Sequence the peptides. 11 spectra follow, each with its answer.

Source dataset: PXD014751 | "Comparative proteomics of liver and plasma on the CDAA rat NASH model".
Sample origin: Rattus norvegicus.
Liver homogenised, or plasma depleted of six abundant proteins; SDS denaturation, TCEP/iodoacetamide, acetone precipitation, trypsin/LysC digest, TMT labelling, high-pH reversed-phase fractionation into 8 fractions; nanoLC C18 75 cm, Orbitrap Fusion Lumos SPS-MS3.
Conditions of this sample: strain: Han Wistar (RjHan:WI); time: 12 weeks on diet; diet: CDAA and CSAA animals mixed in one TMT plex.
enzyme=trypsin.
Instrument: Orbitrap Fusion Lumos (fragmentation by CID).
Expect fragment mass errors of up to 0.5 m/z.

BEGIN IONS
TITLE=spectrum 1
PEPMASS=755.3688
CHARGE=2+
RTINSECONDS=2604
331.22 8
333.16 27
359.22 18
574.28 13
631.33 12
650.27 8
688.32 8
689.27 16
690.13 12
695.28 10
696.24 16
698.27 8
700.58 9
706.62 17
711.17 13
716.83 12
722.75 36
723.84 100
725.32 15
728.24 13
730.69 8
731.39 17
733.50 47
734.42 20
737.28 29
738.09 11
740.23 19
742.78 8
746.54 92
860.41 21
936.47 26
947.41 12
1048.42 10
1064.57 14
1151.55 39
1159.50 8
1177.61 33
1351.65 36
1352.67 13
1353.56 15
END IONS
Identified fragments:
333.16 → y3
650.27 → y6
936.47 → y10
1064.57 → y11
1151.55 → y12
359.22 → b1
574.28 → b3
631.33 → b4
688.32 → b5
860.41 → b7
947.41 → b8
1048.42 → b9
1177.61 → b10
1159.50 → b10-H2O
331.22 → a1
731.39 → a6
746.54 → precursor-H2O^2
Plausible peptides: {"(tmt)-ESQGGATSTEGTR": "99%"}
PTMs: a TMT 6/10/11-plex tag on the N-terminus; Bond coverage: 9 of 12

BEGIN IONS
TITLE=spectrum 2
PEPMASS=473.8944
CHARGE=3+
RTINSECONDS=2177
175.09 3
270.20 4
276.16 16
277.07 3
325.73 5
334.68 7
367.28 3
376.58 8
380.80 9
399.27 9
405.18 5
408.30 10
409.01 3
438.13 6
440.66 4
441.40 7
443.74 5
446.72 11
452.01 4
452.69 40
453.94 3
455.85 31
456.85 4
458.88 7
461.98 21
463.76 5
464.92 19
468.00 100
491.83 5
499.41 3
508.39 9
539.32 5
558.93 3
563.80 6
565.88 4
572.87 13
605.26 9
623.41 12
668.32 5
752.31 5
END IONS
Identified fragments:
175.09 → y1
276.16 → y2
405.18 → y3
605.26 → y5
752.31 → y6
376.58 → y6^2
441.40 → y7^2
491.83 → y8^2
367.28 → b1
539.32 → b3
270.20 → b3^2
668.32 → b4
334.68 → b4^2
408.30 → b5^2
508.39 → b7^2
572.87 → b8^2
623.41 → b9^2
399.27 → b5-H2O^2
468.00 → precursor-H2O^3
Plausible peptides: {"(tmt)-HATEM(ox)EAETR": "99%"}
PTMs: a TMT 6/10/11-plex tag on the N-terminus and oxidation on M5; Bond coverage: 8 of 9; From protein: Nuclear mitotic apparatus protein 1 (Numa1, F1LW91); Location: 729-738

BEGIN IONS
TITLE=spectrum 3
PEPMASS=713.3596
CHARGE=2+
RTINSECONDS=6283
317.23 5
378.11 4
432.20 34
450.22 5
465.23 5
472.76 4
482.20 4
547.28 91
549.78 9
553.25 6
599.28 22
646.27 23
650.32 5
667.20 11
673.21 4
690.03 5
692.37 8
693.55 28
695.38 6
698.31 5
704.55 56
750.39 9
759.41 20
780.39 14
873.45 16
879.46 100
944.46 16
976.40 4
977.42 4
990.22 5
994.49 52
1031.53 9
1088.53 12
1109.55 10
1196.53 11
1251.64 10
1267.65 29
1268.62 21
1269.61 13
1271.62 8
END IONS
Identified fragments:
482.20 → y4
553.25 → y5
667.20 → y6
780.39 → y7
879.46 → y8
994.49 → y9
1109.55 → y10
317.23 → b1
432.20 → b2
547.28 → b3
646.27 → b4
759.41 → b5
873.45 → b6
944.46 → b7
1031.53 → b8
1088.53 → b9
1251.64 → b10
378.11 → y3-NH3
465.23 → y4-NH3
650.32 → y6-NH3
976.40 → y9-H2O
704.55 → precursor-H2O^2
Plausible peptides: {"(tmt)-SDDVINASGYR": "99%"}
PTMs: a TMT 6/10/11-plex tag on the N-terminus; Bond coverage: 10 of 10; From protein: medium-chain acyl-CoA ligase (Acsm1, A0A0G2K125); Location: 548-558

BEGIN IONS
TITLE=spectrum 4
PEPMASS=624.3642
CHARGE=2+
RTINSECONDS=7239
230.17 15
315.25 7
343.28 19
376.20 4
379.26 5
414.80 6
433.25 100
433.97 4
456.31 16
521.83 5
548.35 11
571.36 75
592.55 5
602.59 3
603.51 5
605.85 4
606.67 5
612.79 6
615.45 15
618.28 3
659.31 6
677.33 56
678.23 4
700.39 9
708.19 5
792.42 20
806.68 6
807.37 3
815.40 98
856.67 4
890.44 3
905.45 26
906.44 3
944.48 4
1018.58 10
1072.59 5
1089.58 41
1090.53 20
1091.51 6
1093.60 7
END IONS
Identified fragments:
376.20 → y1
433.25 → y2
548.35 → y3
677.33 → y4
792.42 → y5
905.45 → y6
343.28 → b1
456.31 → b2
571.36 → b3
700.39 → b4
815.40 → b5
659.31 → y4-H2O
315.25 → a1
615.45 → precursor-H2O^2
678.23 → y4+i
906.44 → y6+i
Plausible peptides: {"(tmt)-LLDEDGK(tmt)": "99%"}
PTMs: a TMT 6/10/11-plex tag on the N-terminus and a TMT 6/10/11-plex tag on K7; Bond coverage: 6 of 6; From protein: Beta-glucuronidase (Gusb, P06760); Location: 261-267

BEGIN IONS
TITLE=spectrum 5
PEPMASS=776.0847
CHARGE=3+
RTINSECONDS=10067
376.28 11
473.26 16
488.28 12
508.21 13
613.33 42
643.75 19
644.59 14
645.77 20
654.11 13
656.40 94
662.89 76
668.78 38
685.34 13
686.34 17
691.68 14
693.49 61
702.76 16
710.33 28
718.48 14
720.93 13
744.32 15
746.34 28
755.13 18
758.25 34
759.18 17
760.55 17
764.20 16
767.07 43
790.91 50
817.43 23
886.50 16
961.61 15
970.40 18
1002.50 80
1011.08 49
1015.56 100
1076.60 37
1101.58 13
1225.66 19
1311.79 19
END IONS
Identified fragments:
488.28 → y4
746.34 → y6
817.43 → y7
1002.50 → y9
1101.58 → y10
1311.79 → y12
656.40 → y12^2
720.93 → y13^2
686.34 → b5
886.50 → b7
1015.56 → b8
508.21 → b8^2
1225.66 → b10
613.33 → b10^2
662.89 → b11^2
691.68 → b12^2
790.91 → b14^2
970.40 → b17^2
1076.60 → b19^2
654.11 → b11-H2O^2
961.61 → b17-H2O^2
1011.08 → b18-H2O^2
473.26 → y8^2 or a3
Plausible peptides: {"(tmt)-ATVGQAEEPIVGQAEETVLR": "90%"}
PTMs: a TMT 6/10/11-plex tag on the N-terminus; Bond coverage: 11 of 19; From protein: A-kinase anchor protein 5 (Akap5, P24587); Location: 580-599

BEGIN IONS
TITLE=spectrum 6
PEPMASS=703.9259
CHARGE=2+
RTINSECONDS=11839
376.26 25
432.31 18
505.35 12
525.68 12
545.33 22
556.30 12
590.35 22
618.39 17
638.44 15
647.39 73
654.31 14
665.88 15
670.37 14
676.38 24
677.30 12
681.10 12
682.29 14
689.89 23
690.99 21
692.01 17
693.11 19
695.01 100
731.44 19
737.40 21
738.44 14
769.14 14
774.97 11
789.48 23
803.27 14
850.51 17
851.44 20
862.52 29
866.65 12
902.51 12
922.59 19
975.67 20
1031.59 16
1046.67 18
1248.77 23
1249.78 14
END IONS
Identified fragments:
376.26 → y1
505.35 → y2
618.39 → y3
731.44 → y4
862.52 → y5
975.67 → y6
1046.67 → y7
432.31 → b2
545.33 → b3
676.38 → b4
789.48 → b5
902.51 → b6
1031.59 → b7
695.01 → precursor-H2O^2
677.30 → b4+i
Plausible peptides: {"(tmt)-MAIMLLEK(tmt)": "99%"}
PTMs: a TMT 6/10/11-plex tag on the N-terminus and a TMT 6/10/11-plex tag on K8; Bond coverage: 7 of 7

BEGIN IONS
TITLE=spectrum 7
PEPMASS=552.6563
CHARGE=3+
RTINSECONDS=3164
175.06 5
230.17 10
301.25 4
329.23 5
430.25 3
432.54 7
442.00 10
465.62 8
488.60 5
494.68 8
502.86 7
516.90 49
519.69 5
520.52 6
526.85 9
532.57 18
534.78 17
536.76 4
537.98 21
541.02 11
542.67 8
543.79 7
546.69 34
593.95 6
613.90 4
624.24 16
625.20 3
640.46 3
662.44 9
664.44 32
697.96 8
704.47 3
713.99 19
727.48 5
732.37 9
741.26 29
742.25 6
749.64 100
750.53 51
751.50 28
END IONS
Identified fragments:
526.85 → y5
624.24 → y6
519.69 → y8^2
664.44 → y11^2
662.44 → b9^2
442.00 → b9^3
697.96 → b10^2
741.26 → b11^2
732.37 → b11-H2O^2
516.90 → b3 or b6^2
546.69 → precursor-H2O^3
625.20 → y6+i
Plausible peptides: {"(tmt)-VTSTGK(tmt)PGHASR": "99%"}
PTMs: a TMT 6/10/11-plex tag on the N-terminus and a TMT 6/10/11-plex tag on K6; Bond coverage: 7 of 11

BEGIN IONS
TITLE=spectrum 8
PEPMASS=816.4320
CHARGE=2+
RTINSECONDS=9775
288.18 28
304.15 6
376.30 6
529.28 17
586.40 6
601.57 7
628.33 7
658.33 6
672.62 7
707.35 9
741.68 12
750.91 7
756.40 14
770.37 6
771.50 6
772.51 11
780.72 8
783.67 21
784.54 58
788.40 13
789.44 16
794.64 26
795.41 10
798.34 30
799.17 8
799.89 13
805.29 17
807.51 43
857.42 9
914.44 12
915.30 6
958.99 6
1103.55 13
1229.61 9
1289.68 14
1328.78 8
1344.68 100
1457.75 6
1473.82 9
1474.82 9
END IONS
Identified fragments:
288.18 → y2
1103.55 → y9
1289.68 → y11
529.28 → b3
628.33 → b4
756.40 → b5
857.42 → b6
914.44 → b7
1229.61 → b9
1344.68 → b10
1457.75 → b11
807.51 → precursor-H2O^2
915.30 → b7+i
Plausible peptides: {"(tmt)-LGEVQTGWEDLR": "99%"}
PTMs: a TMT 6/10/11-plex tag on the N-terminus; Bond coverage: 9 of 11; From protein: Spectrin beta chain, non-erythrocytic 2 (Sptbn2, Q9QWN8); Location: 1040-1051

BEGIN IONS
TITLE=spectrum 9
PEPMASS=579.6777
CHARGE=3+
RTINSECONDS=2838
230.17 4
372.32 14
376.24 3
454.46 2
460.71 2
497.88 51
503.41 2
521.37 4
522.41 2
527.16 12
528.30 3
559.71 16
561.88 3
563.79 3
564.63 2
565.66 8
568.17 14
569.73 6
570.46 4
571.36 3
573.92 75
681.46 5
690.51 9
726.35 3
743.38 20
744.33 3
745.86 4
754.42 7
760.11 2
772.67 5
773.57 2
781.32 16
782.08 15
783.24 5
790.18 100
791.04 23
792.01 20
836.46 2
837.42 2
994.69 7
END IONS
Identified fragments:
376.24 → y1
994.69 → y5
497.88 → y5^2
690.51 → y9^2
743.38 → b5
372.32 → b5^2
726.35 → b5-NH3
573.92 → precursor-H2O^3
744.33 → b5+i
Plausible peptides: {"(tmt)-QGRGDSSSK(tmt)K(tmt)": "99%"}
PTMs: a TMT 6/10/11-plex tag on the N-terminus, a TMT 6/10/11-plex tag on K9 and a TMT 6/10/11-plex tag on K10; Bond coverage: 3 of 9; From protein: Protein disulfide-isomerase A6 (Pdia6, Q63081); Location: 151-160

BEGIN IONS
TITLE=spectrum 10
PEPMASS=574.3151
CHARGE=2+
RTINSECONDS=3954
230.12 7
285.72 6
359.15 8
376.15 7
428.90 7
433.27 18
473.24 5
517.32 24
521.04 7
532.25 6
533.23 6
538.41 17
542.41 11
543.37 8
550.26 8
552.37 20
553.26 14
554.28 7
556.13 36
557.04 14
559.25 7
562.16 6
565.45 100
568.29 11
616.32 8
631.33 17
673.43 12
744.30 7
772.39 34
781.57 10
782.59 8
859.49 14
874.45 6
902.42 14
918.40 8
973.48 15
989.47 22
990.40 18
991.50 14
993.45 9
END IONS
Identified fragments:
376.15 → y3
532.25 → y5
631.33 → y6
517.32 → b3
616.32 → b4
673.43 → b5
772.39 → b6
859.49 → b7
973.48 → b8
359.15 → y3-NH3
565.45 → precursor-H2O^2
Plausible peptides: {"(tmt)-GTEVGVSNR": "99%"}
PTMs: a TMT 6/10/11-plex tag on the N-terminus; Bond coverage: 6 of 8; From protein: Sulfate anion transporter 1 (Slc26a1, P45380); Location: 580-588

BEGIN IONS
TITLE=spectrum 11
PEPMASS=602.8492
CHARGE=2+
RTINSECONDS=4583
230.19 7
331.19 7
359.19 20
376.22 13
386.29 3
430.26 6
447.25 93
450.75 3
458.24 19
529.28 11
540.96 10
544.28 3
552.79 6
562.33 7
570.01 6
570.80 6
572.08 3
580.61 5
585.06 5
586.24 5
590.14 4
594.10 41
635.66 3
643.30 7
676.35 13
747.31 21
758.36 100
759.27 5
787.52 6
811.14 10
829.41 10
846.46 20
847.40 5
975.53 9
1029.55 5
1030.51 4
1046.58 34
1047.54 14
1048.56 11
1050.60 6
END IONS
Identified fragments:
376.22 → y1
447.25 → y2
562.33 → y3
676.35 → y4
747.31 → y5
846.46 → y6
359.19 → b1
458.24 → b2
529.28 → b3
643.30 → b4
758.36 → b5
829.41 → b6
544.28 → y3-H2O
331.19 → a1
594.10 → precursor-H2O^2
759.27 → b5+i
847.40 → y6+i
Plausible peptides: {"(tmt)-EVANDAK(tmt)": "99%"}
PTMs: a TMT 6/10/11-plex tag on the N-terminus and a TMT 6/10/11-plex tag on K7; Bond coverage: 6 of 6; From protein: Polymeric immunoglobulin receptor (Pigr, P15083); Location: 262-268